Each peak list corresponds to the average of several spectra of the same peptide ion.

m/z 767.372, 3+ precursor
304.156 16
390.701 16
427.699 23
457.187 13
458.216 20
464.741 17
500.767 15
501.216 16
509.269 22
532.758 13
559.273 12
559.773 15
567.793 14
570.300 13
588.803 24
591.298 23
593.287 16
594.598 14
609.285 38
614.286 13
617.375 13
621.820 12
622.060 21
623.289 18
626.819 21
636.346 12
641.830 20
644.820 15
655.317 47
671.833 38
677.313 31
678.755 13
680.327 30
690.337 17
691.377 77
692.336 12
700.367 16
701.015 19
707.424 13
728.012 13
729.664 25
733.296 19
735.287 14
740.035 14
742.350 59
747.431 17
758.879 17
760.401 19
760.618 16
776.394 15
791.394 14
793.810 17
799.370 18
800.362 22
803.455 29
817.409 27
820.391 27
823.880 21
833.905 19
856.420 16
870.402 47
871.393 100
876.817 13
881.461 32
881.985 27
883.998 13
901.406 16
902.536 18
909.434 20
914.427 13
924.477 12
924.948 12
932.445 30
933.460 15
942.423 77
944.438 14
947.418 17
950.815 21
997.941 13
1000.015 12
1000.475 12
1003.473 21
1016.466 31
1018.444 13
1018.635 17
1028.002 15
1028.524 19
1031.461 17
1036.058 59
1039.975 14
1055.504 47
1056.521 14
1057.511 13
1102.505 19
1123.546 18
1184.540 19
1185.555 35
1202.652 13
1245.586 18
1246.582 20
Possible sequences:
#1 VHSAFEQAFVEIAESMYVSR (highly likely, 90%)
PTMs: none
Intensity explained: 24%
Cleavages seen: 8 of 19
Stretches of unproven order: V1-Q7, F9-V10, M16-R20
Explained peaks: 871.393: y7; 942.423: y8; 742.350: y6; 870.402: b8; 655.317: y5; 1055.504: y9; 1246.582: b11 M+1; 1184.540: y10; 1245.586: b11; 623.289: b11++; 799.370: b7; 944.438: y16-H2O++; 1056.521: y9 M+1; 1057.511: y9 M+2; 614.286: b11-H2O++

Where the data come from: organism=Zea mays. The peptide ions were fragmented by CID.